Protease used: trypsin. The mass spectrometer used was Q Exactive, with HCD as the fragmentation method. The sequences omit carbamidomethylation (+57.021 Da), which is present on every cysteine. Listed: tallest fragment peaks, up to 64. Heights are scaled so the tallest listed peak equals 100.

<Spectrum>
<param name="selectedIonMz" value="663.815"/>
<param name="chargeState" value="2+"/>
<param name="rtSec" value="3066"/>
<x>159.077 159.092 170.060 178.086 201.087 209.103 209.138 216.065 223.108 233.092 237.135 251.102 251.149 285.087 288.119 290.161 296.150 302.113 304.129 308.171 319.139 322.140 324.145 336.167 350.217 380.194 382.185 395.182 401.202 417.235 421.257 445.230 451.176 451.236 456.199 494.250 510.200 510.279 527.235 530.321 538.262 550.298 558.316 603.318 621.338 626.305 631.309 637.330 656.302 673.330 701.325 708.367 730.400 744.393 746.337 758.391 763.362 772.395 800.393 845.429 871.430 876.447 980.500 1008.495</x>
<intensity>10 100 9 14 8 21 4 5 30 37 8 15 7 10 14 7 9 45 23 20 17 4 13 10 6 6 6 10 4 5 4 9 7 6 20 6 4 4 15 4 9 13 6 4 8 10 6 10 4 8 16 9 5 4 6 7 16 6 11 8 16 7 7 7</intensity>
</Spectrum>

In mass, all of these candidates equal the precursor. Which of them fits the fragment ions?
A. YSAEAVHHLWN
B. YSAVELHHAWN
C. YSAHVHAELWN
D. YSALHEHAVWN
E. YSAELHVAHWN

Answer E: YSAELHVAHWN. Count of matched b and y ions: 6 for A, 6 for B, 4 for C, 6 for D and 13 for E.

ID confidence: 0.99
Annotated peaks: internal SA = 159.077; imm(W) = 159.092; internal AE = 201.087; internal AH = 209.103; internal HV-CO = 209.138; a2 = 223.108; b2-H2O = 233.092; internal HV = 237.135; b2 = 251.102; internal LH = 251.149; internal SAE = 288.119; internal HW-CO = 296.150; y2-NH3 = 302.113; b3-H2O = 304.129; internal HVA = 308.171; y2 = 319.139; b3 = 322.140; internal HW = 324.145; internal LHV = 350.217; internal ELH = 380.194; y6^2 = 382.185; internal AHW = 395.182; internal SAEL = 401.202; internal LHVA = 421.257; internal HVAH = 445.230; y3 = 456.199; internal VAHW = 494.250; y4 = 527.235; y5 = 626.305; a6 = 673.330; b6 = 701.325; y6-NH3 = 746.337; y6 = 763.362; a7 = 772.395; b7 = 800.393; b8 = 871.430; y7 = 876.447; a9 = 980.500; b9 = 1008.495